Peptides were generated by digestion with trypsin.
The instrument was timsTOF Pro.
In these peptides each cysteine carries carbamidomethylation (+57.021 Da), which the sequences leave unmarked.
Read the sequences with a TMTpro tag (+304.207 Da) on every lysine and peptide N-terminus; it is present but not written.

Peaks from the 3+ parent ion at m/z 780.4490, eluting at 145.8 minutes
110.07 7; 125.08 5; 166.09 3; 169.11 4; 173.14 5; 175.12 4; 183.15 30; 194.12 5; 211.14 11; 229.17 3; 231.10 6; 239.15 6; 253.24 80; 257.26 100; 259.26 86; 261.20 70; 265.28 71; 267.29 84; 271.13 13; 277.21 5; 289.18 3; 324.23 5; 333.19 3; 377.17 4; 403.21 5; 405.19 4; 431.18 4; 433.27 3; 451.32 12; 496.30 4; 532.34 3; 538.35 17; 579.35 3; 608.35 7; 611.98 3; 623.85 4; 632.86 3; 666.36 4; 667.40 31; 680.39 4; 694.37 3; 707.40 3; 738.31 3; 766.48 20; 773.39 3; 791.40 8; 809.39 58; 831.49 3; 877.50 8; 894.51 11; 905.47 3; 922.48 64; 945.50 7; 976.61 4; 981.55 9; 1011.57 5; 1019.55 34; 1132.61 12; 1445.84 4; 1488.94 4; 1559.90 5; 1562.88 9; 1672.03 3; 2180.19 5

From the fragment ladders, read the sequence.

A neutral mass of 2338.325 Da follows from the precursor at m/z 780.4490 with charge 3+.

y series (read from the C-terminus; start 19.018, water plus a proton):
y1 451.32: +432.30 = K(+304.21)
y2 538.35: +87.03 = S
y3 667.40: +129.05 = E
y5 894.51: +227.11 = a mass that would fit L/I + N, or Q + V
y6 981.55: +87.04 = S
What is left from the last y ion to MH+: 1357.78 = residues left unassigned

b ions in order from the N-terminus, measured from a proton (1.007):
b? 694.37: +693.36 = residues left unassigned
b? 809.39: +115.02 = D
b? 922.48: +113.09 = L/I
b? 1019.55: +97.07 = P
b? 1445.84: +426.29 = residues left unassigned

Across the two ladders, b 1019.55 to the complement of y 981.55: 339.24 = residues left unassigned

Result: <693.36>DLP<339.24>S<227.11>ESK, incomplete where a mass is shown. L = Leu or Ile.

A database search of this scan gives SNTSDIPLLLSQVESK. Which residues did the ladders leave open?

693.36 Da is [+304.2071]-SNTS, whose residues add up to 693.362.
339.24 Da is LLL, whose residues add up to 339.252.
227.11 Da is QV, whose residues add up to 227.127.
Peptide mass: 2338.324 Da (calculated).

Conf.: very strong, 99%
Peak identities: b6 922.48, b5 809.39, b7 1019.55, y3 667.40, y2 538.35, b8 1132.61, y1 451.32, y5 894.51, y6 981.55, b5-H2O 791.40, y5-NH3 877.50, int IPL 324.23, b11 1445.84, b6-NH3 905.47, a3 579.35, b4 694.37